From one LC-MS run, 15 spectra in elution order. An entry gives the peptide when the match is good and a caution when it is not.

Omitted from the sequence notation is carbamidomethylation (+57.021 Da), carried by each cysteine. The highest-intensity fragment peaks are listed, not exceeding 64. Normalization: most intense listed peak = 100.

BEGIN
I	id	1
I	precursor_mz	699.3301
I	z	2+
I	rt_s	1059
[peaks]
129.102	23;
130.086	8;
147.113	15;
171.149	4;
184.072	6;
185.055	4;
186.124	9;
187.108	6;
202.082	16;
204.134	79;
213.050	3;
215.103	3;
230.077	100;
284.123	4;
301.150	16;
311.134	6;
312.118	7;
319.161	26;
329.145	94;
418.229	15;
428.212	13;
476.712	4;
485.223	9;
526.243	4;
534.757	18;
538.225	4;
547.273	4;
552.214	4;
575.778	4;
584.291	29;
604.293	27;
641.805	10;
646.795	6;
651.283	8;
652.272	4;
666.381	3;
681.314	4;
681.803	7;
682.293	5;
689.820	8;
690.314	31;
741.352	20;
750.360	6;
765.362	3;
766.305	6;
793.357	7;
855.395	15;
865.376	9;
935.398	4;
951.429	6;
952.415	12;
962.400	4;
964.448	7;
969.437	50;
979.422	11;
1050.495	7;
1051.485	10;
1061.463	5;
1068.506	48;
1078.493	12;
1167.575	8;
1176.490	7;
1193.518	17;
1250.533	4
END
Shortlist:
1. NDVVNNHGEVDGK at M+1: very high
Cleavages seen: 12 of 12
Neutral mass: 1396.646 Da (M+1 peak)
What each peak is: 147.113 = y1; 204.134 = y2; 319.161 = y3; 418.229 = y4; 547.273 = y5; 604.293 = y6; 741.352 = y7; 855.395 = y8; 969.437 = y9; 485.223 = y9^2; 1068.506 = y10; 534.757 = y10^2; 1167.575 = y11; 584.291 = y11^2; 641.805 = y12^2; 230.077 = b2; 329.145 = b3; 428.212 = b4; 793.357 = b7; 979.422 = b9; 1078.493 = b10; 1193.518 = b11; 1250.533 = b12; 129.102 = y1-H2O; 130.086 = y1-NH3; 186.124 = y2-H2O; 187.108 = y2-NH3; 951.429 = y9-H2O; 952.415 = y9-NH3; 476.712 = y9-NH3^2; 1050.495 = y10-H2O; 1051.485 = y10-NH3; 526.243 = y10-NH3^2; 575.778 = y11-NH3^2; 213.050 = b2-NH3; 311.134 = b3-H2O; 312.118 = b3-NH3; 962.400 = b9-NH3; 1061.463 = b10-NH3; 1176.490 = b11-NH3; 202.082 = a2; 301.150 = a3; 765.362 = a7; 689.820 = precursor-H2O^2; 690.314 = precursor-NH3^2; 215.103 = int(DV)

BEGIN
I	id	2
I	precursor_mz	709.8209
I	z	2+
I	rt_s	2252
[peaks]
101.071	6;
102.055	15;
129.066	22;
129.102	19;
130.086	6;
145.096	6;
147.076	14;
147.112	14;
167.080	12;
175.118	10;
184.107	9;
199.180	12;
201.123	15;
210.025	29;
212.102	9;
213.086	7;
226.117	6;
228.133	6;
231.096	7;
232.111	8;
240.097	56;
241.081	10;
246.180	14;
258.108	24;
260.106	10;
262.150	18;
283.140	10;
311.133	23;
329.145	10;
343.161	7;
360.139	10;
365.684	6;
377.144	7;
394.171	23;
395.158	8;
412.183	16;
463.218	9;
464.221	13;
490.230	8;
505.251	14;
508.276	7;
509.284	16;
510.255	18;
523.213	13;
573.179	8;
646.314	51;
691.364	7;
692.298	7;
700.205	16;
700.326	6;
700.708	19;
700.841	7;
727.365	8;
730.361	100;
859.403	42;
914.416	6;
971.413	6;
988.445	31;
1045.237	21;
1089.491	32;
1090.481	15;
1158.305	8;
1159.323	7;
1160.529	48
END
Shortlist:
1. EQATEEPQGWSR at M+1: very high
Cleavages seen: 8 of 11
Neutral mass: 1417.627 Da (M+1 peak)
What each peak is: 175.118 = y1; 262.150 = y2; 505.251 = y4; 730.361 = y6; 365.684 = y6^2; 859.403 = y7; 988.445 = y8; 1089.491 = y9; 1160.529 = y10; 258.108 = b2; 329.145 = b3; 971.413 = y8-NH3; 240.097 = b2-H2O; 241.081 = b2-NH3; 311.133 = b3-H2O; 412.183 = b4-H2O; 102.055 = a1; 213.086 = int(TE-H2O); 226.117 = int(PQ); 231.096 = int(TE); 283.140 = int(PQG); 360.139 = int(TEE); 101.071 = Q immonium

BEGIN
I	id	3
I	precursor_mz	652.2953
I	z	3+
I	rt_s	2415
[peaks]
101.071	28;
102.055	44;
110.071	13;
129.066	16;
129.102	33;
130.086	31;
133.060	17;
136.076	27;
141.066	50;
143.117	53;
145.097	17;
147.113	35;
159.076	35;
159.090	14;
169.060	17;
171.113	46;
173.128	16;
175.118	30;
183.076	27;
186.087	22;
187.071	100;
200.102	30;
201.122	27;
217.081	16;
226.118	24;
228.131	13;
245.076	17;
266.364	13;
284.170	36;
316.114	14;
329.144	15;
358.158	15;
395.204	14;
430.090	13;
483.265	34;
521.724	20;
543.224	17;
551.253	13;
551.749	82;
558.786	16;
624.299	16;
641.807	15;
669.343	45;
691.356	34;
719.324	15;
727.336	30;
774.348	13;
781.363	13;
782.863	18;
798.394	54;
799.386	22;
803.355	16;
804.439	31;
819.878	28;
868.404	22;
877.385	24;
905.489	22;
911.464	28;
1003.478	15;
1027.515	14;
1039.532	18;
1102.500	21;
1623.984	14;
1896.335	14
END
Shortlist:
1. ADEGQGDNQQIEWAQHK at M+1: very high
Cleavages seen: 10 of 16
Neutral mass: 1953.864 Da (M+1 peak)
What each peak is: 147.113 = y1; 284.170 = y2; 483.265 = y4; 669.343 = y5; 798.394 = y6; 911.464 = y7; 1039.532 = y8; 727.336 = y12^2; 819.878 = y14^2; 187.071 = b2; 316.114 = b3; 129.102 = y1-H2O; 130.086 = y1-NH3; 395.204 = y3-NH3; 781.363 = y6-NH3; 782.863 = y13-NH3^2; 169.060 = b2-H2O; 159.076 = a2; 101.071 = Q immonium; 102.055 = E immonium; 110.071 = H immonium; 159.090 = W immonium

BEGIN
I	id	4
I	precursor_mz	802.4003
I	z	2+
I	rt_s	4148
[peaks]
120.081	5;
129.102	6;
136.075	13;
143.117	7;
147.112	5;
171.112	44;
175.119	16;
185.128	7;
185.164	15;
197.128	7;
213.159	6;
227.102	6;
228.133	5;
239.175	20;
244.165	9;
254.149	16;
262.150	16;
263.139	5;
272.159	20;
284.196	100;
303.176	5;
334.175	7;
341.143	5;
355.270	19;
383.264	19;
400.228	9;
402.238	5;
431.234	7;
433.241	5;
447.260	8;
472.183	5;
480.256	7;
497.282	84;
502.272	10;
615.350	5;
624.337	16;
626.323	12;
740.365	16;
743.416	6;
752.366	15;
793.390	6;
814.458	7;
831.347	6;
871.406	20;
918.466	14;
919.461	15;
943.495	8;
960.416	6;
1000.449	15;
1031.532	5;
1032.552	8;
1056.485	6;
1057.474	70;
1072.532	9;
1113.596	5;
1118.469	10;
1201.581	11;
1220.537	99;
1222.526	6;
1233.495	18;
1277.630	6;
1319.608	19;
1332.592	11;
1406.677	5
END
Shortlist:
1. SALMEEEAQLAQQR: high
Cleavages seen: 11 of 13
Neutral mass: 1602.786 Da
What each peak is: 175.119 = y1; 303.176 = y2; 431.234 = y3; 502.272 = y4; 615.350 = y5; 743.416 = y6; 814.458 = y7; 943.495 = y8; 1072.532 = y9; 1201.581 = y10; 272.159 = b3; 254.149 = b3-H2O; 244.165 = a3; 793.390 = precursor-H2O^2

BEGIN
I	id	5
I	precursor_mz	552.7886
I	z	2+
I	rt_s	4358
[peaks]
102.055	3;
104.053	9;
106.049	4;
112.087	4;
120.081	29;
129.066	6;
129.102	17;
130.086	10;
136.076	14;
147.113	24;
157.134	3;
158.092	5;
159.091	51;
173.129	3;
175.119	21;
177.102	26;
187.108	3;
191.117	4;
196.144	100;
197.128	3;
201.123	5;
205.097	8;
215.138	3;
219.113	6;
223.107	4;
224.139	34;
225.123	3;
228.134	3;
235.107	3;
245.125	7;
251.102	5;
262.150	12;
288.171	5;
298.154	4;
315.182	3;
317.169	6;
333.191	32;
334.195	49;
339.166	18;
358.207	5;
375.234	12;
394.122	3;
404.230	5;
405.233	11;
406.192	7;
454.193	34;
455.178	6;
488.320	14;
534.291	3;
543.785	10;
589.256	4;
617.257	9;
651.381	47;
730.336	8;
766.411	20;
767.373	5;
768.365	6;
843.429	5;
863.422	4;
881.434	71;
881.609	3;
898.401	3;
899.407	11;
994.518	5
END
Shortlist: no confident match
Neutral mass: 1103.563 Da

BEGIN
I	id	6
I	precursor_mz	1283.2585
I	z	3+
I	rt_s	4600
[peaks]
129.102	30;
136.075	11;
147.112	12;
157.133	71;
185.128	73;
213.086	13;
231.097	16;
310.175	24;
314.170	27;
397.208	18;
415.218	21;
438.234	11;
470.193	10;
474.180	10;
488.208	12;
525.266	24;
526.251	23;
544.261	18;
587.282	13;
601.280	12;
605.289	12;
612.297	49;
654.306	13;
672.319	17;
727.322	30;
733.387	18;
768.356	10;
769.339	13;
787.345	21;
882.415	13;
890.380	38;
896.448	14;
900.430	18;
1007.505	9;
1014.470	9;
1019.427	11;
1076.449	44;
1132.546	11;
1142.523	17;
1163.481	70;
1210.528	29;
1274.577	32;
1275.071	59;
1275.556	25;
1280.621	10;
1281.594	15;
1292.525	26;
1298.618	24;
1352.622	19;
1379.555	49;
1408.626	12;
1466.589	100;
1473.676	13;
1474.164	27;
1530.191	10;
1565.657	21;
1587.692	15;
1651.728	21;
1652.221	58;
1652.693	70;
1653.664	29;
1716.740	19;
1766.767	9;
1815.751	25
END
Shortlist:
1. ALETEGADLNQGVKPGYSTVYSVSSESGEYDSSQYK at M+2: very high
Cleavages seen: 28 of 35
Neutral mass: 3846.754 Da (M+2 peak)
What each peak is: 147.112 = y1; 310.175 = y2; 438.234 = y3; 525.266 = y4; 612.297 = y5; 727.322 = y6; 890.380 = y7; 1019.427 = y8; 1076.449 = y9; 1163.481 = y10; 1292.525 = y11; 1379.555 = y12; 1466.589 = y13; 1565.657 = y14; 1652.693 = y15; 1815.751 = y16; 1210.528 = y22^2; 1274.577 = y23^2; 1352.622 = y25^2; 1473.676 = y27^2; 1530.191 = y28^2; 185.128 = b2; 314.170 = b3; 415.218 = b4; 544.261 = b5; 601.280 = b6; 672.319 = b7; 787.345 = b8; 900.430 = b9; 1014.470 = b10; 1142.523 = b11; 1298.618 = b13; 129.102 = y1-H2O; 397.208 = b4-H2O; 526.251 = b5-H2O; 654.306 = b7-H2O; 769.339 = b8-H2O; 882.415 = b9-H2O; 1280.621 = b13-H2O; 1281.594 = b13-NH3; 1132.546 = b22-NH3^2; 157.133 = a2; 213.086 = int(ET-H2O); 231.097 = int(ET); 605.289 = int(PGYSTV); 136.075 = Y immonium; 1275.071 = y23^2 M+1

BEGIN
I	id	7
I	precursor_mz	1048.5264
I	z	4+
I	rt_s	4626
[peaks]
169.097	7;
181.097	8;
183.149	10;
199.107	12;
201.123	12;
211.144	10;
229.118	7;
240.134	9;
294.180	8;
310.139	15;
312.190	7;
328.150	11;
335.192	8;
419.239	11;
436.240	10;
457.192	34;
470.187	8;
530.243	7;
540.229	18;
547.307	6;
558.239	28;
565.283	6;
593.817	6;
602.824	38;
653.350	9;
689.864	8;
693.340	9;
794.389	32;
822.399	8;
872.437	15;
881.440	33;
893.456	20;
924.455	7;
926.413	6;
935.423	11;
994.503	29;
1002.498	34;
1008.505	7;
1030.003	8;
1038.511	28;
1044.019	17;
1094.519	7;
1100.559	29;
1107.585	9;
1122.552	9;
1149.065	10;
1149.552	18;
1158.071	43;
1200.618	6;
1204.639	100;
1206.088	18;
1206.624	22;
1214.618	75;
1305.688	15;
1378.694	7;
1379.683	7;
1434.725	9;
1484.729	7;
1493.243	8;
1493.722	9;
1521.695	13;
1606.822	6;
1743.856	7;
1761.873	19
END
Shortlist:
1. EVPSSPKPDKETTPLPENEPAAIPTEETPLTVTQETSTK at M+2: high
Cleavages seen: 17 of 38
Neutral mass: 4190.076 Da (M+2 peak)
What each peak is: 335.192 = y3; 436.240 = y4; 565.283 = y5; 693.340 = y6; 794.389 = y7; 893.456 = y8; 994.503 = y9; 1107.585 = y10; 1204.639 = y11; 602.824 = y11^2; 1305.688 = y12; 653.350 = y12^2; 1434.725 = y13; 1761.873 = y16; 881.440 = y16^2; 229.118 = b2; 1606.822 = b15; 1038.511 = b19^2; 1122.552 = b21^2; 1158.071 = b22^2; 1214.618 = b23^2; 1493.243 = b28^2; 593.817 = y11-H2O^2; 1743.856 = y16-H2O; 872.437 = y16-H2O^2; 1378.694 = b13-H2O; 1030.003 = b19-NH3^2; 1149.065 = b22-H2O^2; 1149.552 = b22-NH3^2; 1484.729 = b28-NH3^2; 201.123 = a2; 169.097 = int(PA); 181.097 = int(TP-H2O); 183.149 = int(PL-CO); 199.107 = int(TP); 211.144 = int(PL); 240.134 = int(PAA); 294.180 = int(TPL-H2O); 310.139 = int(PTE-H2O); 312.190 = int(TPL); 328.150 = int(PTE); 457.192 = int(PTEE); 470.187 = int(PENE); 558.239 = int(PTEET)

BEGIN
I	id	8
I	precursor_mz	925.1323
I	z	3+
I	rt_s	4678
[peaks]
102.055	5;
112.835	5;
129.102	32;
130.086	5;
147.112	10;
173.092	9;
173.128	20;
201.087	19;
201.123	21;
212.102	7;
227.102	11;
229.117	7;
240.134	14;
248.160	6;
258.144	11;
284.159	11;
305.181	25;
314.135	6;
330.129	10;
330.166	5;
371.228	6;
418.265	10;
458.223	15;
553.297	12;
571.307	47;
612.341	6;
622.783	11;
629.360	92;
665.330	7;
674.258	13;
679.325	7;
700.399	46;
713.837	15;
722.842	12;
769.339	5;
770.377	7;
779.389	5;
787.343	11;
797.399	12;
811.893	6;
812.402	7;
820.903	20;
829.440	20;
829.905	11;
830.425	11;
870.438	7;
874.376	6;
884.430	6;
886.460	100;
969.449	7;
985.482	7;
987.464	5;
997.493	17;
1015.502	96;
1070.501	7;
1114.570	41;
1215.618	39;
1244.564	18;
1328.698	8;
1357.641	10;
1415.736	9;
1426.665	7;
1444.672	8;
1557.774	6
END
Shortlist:
1. AEEKLPESTGSDLSLTVEGEAPNLGTK at M+1: very high
Cleavages seen: 21 of 26
Neutral mass: 2772.375 Da (M+1 peak)
What each peak is: 147.112 = y1; 248.160 = y2; 305.181 = y3; 418.265 = y4; 629.360 = y6; 700.399 = y7; 829.440 = y8; 886.460 = y9; 1015.502 = y10; 1114.570 = y11; 1215.618 = y12; 1328.698 = y13; 1415.736 = y14; 201.087 = b2; 330.129 = b3; 458.223 = b4; 571.307 = b5; 797.399 = b7; 884.430 = b8; 985.482 = b9; 1244.564 = b12; 622.783 = b12^2; 1357.641 = b13; 679.325 = b13^2; 1444.672 = b14; 722.842 = b14^2; 779.389 = b15^2; 829.905 = b16^2; 129.102 = y1-H2O; 130.086 = y1-NH3; 201.123 = y4-NH3^2; 258.144 = y5-NH3^2; 997.493 = y10-H2O; 553.297 = b5-H2O; 1426.665 = b14-H2O; 713.837 = b14-H2O^2; 770.377 = b15-H2O^2; 820.903 = b16-H2O^2; 870.438 = b17-H2O^2; 173.092 = a2; 212.102 = int(PN); 227.102 = int(PE); 229.117 = int(DL); 314.135 = int(PES); 330.166 = int(TVE); 371.228 = int(EKL); 102.055 = E immonium

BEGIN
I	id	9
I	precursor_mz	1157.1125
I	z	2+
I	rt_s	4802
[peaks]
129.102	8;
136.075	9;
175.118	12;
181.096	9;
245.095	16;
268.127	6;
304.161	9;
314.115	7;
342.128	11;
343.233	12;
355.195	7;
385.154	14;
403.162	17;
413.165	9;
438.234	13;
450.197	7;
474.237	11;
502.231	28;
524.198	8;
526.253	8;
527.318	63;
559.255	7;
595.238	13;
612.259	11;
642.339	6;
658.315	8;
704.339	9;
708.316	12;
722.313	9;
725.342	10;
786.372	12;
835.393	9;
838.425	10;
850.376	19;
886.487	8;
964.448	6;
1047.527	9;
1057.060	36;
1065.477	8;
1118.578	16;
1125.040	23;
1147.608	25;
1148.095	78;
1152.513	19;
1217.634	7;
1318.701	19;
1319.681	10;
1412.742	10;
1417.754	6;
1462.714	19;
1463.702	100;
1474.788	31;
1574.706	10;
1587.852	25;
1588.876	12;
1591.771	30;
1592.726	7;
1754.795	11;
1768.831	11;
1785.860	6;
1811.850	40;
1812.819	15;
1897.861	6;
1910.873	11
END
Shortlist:
1. QAPEDAILGVTVAYNKDPSPVK at M+1: very high
Cleavages seen: 13 of 21
Neutral mass: 2312.210 Da (M+1 peak)
What each peak is: 343.233 = y3; 527.318 = y5; 642.339 = y6; 1047.527 = y9; 1118.578 = y10; 1217.634 = y11; 1318.701 = y12; 1417.754 = y13; 1474.788 = y14; 1587.852 = y15; 886.487 = y17^2; 1057.060 = y20^2; 612.259 = b6; 725.342 = b7; 838.425 = b8; 1785.860 = b17; 129.102 = y1-H2O; 524.198 = b5-NH3; 595.238 = b6-NH3; 708.316 = b7-NH3; 1768.831 = b17-NH3; 1147.608 = precursor-H2O^2; 1148.095 = precursor-NH3^2; 342.128 = int(PED); 413.165 = int(APED); 136.075 = Y immonium

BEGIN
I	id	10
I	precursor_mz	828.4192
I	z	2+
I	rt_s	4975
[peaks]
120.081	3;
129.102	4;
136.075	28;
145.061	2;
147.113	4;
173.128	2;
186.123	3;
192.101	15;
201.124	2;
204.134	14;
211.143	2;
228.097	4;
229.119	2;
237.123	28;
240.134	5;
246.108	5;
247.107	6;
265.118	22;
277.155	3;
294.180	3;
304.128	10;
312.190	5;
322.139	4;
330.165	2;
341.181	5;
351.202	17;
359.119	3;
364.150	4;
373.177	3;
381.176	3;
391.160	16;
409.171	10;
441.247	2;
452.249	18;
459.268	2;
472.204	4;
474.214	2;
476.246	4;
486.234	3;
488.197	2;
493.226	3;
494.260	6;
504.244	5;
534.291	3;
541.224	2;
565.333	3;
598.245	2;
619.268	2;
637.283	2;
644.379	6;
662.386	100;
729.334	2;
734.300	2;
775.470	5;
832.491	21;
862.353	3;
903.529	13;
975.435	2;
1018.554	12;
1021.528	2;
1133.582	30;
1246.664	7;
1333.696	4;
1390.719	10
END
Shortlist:
1. YTGSIDDAGIPLTFGK at M+1: very high
Cleavages seen: 14 of 15
Neutral mass: 1654.824 Da (M+1 peak)
What each peak is: 147.113 = y1; 204.134 = y2; 351.202 = y3; 452.249 = y4; 565.333 = y5; 662.386 = y6; 775.470 = y7; 832.491 = y8; 903.529 = y9; 1018.554 = y10; 1133.582 = y11; 1246.664 = y12; 1333.696 = y13; 1390.719 = y14; 265.118 = b2; 322.139 = b3; 409.171 = b4; 637.283 = b6; 129.102 = y1-H2O; 186.123 = y2-H2O; 644.379 = y6-H2O; 247.107 = b2-H2O; 304.128 = b3-H2O; 391.160 = b4-H2O; 504.244 = b5-H2O; 619.268 = b6-H2O; 734.300 = b7-H2O; 862.353 = b9-H2O; 975.435 = b10-H2O; 237.123 = a2; 381.176 = a4; 145.061 = int(GS); 173.128 = int(SI-CO); 201.124 = int(SI); 211.143 = int(IP); 228.097 = int(TGS-H2O); 229.119 = int(ID); 246.108 = int(TGS); 294.180 = int(PLT-H2O); 312.190 = int(PLT); 359.119 = int(DDAG); 120.081 = F immonium; 136.075 = Y immonium

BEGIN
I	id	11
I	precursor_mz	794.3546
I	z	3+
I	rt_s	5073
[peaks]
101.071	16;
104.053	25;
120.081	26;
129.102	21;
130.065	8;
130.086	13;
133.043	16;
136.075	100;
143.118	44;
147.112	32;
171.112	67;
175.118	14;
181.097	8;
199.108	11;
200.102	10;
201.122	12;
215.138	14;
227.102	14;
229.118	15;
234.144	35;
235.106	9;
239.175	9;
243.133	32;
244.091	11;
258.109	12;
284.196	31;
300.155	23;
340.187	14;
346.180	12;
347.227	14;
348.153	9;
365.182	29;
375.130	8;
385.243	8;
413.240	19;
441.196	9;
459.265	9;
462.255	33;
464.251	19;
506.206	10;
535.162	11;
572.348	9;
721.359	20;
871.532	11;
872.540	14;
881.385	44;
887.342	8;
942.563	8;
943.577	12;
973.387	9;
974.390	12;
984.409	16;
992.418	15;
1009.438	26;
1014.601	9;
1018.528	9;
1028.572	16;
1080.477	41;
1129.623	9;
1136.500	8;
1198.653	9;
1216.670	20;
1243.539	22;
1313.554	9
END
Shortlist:
1. AVLEPTFCSMYAQCCVDLSK at M+2: very high
Cleavages seen: 12 of 19
Neutral mass: 2380.042 Da (M+2 peak)
What each peak is: 147.112 = y1; 234.144 = y2; 347.227 = y3; 462.255 = y4; 721.359 = y6; 881.385 = y7; 441.196 = y7^2; 1009.438 = y8; 1080.477 = y9; 1243.539 = y10; 171.112 = b2; 284.196 = b3; 413.240 = b4; 1136.500 = b10; 129.102 = y1-H2O; 130.086 = y1-NH3; 992.418 = y8-NH3; 143.118 = a2; 385.243 = a4; 181.097 = int(PT-H2O); 199.108 = int(PT); 200.102 = int(AQ); 201.122 = int(LS); 215.138 = int(LE-CO); 227.102 = int(EP); 229.118 = int(DL); 235.106 = int(YA); 243.133 = int(LE); 340.187 = int(LEP); 375.130 = int(CVD); 506.206 = int(PTFC); 535.162 = int(CCVD); 101.071 = Q immonium; 104.053 = M immonium; 120.081 = F immonium; 133.043 = C(cam) immonium; 136.075 = Y immonium

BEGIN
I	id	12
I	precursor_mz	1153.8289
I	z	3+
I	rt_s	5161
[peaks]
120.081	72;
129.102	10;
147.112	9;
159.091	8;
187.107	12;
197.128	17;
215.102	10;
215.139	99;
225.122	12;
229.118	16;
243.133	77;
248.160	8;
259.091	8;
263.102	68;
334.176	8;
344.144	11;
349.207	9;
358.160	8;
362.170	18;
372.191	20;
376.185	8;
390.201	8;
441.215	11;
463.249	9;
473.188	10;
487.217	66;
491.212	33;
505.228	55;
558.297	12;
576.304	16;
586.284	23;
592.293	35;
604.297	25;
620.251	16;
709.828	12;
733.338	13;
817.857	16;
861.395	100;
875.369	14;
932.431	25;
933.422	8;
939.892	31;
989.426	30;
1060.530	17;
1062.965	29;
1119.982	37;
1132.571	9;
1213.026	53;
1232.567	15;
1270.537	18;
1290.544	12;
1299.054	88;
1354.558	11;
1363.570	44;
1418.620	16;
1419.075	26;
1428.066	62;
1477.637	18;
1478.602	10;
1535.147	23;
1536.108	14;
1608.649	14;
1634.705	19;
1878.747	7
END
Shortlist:
1. EIFDVEEGDWNFVEDSEGEGDKAPGDENTTK at M+1: very high
Cleavages seen: 24 of 30
Neutral mass: 3458.465 Da (M+1 peak)
What each peak is: 147.112 = y1; 248.160 = y2; 349.207 = y3; 463.249 = y4; 592.293 = y5; 861.395 = y8; 932.431 = y9; 1060.530 = y10; 1232.567 = y12; 1418.620 = y14; 709.828 = y14^2; 1634.705 = y16; 817.857 = y16^2; 875.369 = y17^2; 939.892 = y18^2; 989.426 = y19^2; 1062.965 = y20^2; 1119.982 = y21^2; 1213.026 = y22^2; 1270.537 = y23^2; 1299.054 = y24^2; 1363.570 = y25^2; 1477.637 = y27^2; 1535.147 = y28^2; 1608.649 = y29^2; 243.133 = b2; 390.201 = b3; 505.228 = b4; 604.297 = b5; 733.338 = b6; 129.102 = y1-H2O; 1354.558 = y25-H2O^2; 1419.075 = y26-H2O^2; 225.122 = b2-H2O; 372.191 = b3-H2O; 487.217 = b4-H2O; 586.284 = b5-H2O; 1290.544 = b23-H2O^2; 215.139 = a2; 576.304 = a5; 187.107 = int(DV-CO); 215.102 = int(DV); 229.118 = int(VE); 259.091 = int(EE); 263.102 = int(FD); 344.144 = int(DVE); 358.160 = int(VEE); 362.170 = int(FDV); 376.185 = int(IFD); 473.188 = int(DVEE); 491.212 = int(FDVE); 120.081 = F immonium; 159.091 = W immonium

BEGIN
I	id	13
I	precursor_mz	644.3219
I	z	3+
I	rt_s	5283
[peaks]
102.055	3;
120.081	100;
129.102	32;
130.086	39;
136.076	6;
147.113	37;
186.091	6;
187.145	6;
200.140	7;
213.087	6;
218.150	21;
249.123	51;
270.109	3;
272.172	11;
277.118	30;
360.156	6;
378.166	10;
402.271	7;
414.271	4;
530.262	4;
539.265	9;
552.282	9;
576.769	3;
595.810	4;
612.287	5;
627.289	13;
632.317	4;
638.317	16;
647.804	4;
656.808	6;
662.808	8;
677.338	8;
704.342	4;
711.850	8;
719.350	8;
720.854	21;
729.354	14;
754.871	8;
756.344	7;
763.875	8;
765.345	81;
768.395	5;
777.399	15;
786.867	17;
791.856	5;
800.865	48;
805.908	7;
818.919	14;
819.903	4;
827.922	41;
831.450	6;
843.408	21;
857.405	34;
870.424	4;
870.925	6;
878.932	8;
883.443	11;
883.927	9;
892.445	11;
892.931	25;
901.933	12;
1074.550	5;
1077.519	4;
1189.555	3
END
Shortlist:
1. FETLSYLPPLSQDALAK plus a potassium ion in place of a proton (+37.956 Da), site not determined: high
Neutral mass: 1929.944 Da
What each peak is: 147.113 = y1; 218.150 = y2; 402.271 = y4; 883.443 = y8; 1077.519 = y10; 539.265 = y10^2; 595.810 = y11^2; 677.338 = y12^2; 720.854 = y13^2; 777.399 = y14^2; 827.922 = y15^2; 552.282 = y15^3; 892.445 = y16^2; 277.118 = b2; 378.166 = b3; 129.102 = y1-H2O; 130.086 = y1-NH3; 200.140 = y2-H2O; 530.262 = y10-H2O^2; 711.850 = y13-H2O^2; 768.395 = y14-H2O^2; 818.919 = y15-H2O^2; 883.927 = y16-NH3^2; 360.156 = b3-H2O; 249.123 = a2; 638.317 = precursor-H2O^3; 102.055 = E immonium; 120.081 = F immonium; 136.076 = Y immonium

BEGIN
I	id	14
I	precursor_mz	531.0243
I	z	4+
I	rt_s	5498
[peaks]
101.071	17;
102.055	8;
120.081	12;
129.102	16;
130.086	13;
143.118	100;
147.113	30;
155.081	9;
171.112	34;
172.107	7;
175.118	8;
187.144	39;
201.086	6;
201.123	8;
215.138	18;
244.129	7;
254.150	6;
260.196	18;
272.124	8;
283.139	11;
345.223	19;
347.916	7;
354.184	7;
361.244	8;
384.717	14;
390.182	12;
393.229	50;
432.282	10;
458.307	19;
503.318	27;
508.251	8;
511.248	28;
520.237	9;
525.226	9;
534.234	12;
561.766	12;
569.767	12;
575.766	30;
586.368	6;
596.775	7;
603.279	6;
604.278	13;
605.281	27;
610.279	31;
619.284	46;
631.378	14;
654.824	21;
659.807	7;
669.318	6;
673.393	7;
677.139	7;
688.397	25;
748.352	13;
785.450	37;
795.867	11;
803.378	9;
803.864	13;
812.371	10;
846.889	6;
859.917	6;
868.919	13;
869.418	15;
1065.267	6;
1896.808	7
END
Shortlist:
1. AVTLIQDLEESVPGQAATIK with a calcium ion in place of two protons (+37.947 Da); the site is not settled: high
Neutral mass: 2120.068 Da
What each peak is: 147.113 = y1; 260.196 = y2; 361.244 = y3; 432.282 = y4; 503.318 = y5; 631.378 = y6; 688.397 = y7; 785.450 = y8; 393.229 = y8^2; 569.767 = y11^2; 748.352 = y14^2; 812.371 = y15^2; 868.919 = y16^2; 171.112 = b2; 129.102 = y1-H2O; 130.086 = y1-NH3; 384.717 = y8-NH3^2; 803.378 = y15-H2O^2; 803.864 = y15-NH3^2; 859.917 = y16-H2O^2; 254.150 = b3-H2O; 143.118 = a2; 155.081 = int(PG); 187.144 = int(TL-CO); 201.123 = int(VT); 215.138 = int(TL); 244.129 = int(AAT); 283.139 = int(PGQ); 101.071 = Q immonium; 102.055 = E immonium; 869.418 = y16^2 M+1

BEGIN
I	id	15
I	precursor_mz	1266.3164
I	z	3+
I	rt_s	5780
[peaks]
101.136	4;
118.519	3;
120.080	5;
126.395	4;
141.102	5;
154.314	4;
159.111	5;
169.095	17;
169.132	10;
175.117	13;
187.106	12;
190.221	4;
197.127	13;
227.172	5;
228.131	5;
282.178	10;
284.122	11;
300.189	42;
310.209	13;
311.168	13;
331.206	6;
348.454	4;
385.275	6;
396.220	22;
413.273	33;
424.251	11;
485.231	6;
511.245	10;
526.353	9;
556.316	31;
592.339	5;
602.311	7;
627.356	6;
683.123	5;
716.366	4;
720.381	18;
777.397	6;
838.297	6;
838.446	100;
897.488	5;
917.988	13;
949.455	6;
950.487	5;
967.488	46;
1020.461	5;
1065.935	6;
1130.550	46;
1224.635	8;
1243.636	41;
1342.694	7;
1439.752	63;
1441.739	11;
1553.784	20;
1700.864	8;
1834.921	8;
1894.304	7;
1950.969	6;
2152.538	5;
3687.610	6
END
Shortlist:
1. SVLIIN[Deamidated]GAQAGAQGFSNAFDPALNPVLYEPNAPQGVR: high
2. SVLIINGAQ[Deamidated]AGAQGFSNAFDPALNPVLYEPNAPQGVR: very low
These differ only in where the modification sits.
Cleavages seen: 19 of 36
Neutral mass: 3795.927 Da
What each peak is (best match): 175.117 = y1; 331.206 = y3; 556.316 = y5; 627.356 = y6; 838.446 = y8; 967.488 = y9; 1130.550 = y10; 1243.636 = y11; 1342.694 = y12; 1439.752 = y13; 720.381 = y13^2; 1553.784 = y14; 777.397 = y14^2; 917.988 = y17^2; 187.106 = b2; 300.189 = b3; 413.273 = b4; 526.353 = b5; 897.488 = b9; 1224.635 = b13; 1700.864 = b18; 169.095 = b2-H2O; 282.178 = b3-H2O; 159.111 = a2; 385.275 = a4; 169.132 = int(PV-CO); 197.127 = int(PV); 227.172 = int(LI); 228.131 = int(LN); 284.122 = int(DPA); 310.209 = int(PVL); 311.168 = int(NPV); 396.220 = int(PALN); 424.251 = int(LNPV); 592.339 = int(PALNPV); 602.311 = int(PVLYE); 120.080 = F immonium

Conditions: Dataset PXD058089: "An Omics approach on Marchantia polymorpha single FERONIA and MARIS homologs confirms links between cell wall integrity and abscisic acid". The sample is from Marchantia polymorpha. Sample conditions: run type: fraction series; material: thallus with rhizoids; pooled conditions: Tak-1, Tak-2, Mpfer-1, Mpmri-1; extract: strong cation exchange fractionation; fraction: SCX fraction 5. Proteolysis was carried out with trypsin. Spectra from Q Exactive Plus, fragmentation method HCD.